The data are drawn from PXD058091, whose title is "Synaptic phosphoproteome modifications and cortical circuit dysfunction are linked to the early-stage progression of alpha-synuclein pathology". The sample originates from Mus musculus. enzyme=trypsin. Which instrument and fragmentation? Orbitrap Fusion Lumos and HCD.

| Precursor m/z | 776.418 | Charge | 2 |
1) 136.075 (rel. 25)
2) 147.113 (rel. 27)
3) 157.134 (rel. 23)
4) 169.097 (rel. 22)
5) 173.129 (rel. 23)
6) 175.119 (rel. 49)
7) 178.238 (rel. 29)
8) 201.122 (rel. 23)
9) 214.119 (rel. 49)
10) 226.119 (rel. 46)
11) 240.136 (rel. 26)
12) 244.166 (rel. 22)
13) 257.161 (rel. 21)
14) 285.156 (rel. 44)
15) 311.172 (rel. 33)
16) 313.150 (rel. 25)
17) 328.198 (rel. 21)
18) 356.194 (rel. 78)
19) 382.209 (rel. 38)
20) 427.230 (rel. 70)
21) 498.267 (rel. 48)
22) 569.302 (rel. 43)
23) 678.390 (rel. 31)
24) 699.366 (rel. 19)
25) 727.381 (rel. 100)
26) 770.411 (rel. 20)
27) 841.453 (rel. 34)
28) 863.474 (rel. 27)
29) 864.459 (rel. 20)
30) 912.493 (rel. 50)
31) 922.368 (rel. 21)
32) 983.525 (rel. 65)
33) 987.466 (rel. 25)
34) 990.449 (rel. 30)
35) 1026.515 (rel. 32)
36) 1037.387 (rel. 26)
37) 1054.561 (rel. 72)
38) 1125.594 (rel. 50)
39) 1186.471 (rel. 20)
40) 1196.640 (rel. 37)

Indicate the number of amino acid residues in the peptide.
18 residues in total.

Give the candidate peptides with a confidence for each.
AAAAAAAAASAPAAPRSR, probability 0.99

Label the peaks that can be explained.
{"y1 +R": 175.119, "y9": 912.493, "y10 +A": 983.525, "y11 +A": 1054.561, "y12 +A": 1125.594, "y13 +A": 1196.640, "b3 +AAA": 214.119, "b4 +A": 285.156, "b5 +A": 356.194, "b6 +A": 427.230, "b7 +A": 498.267, "b8 +A": 569.302, "b10 +AS": 727.381, "a4": 257.161, "a5": 328.198, "AP internal": 169.097, "APA internal": 240.136, "APAA internal": 311.172}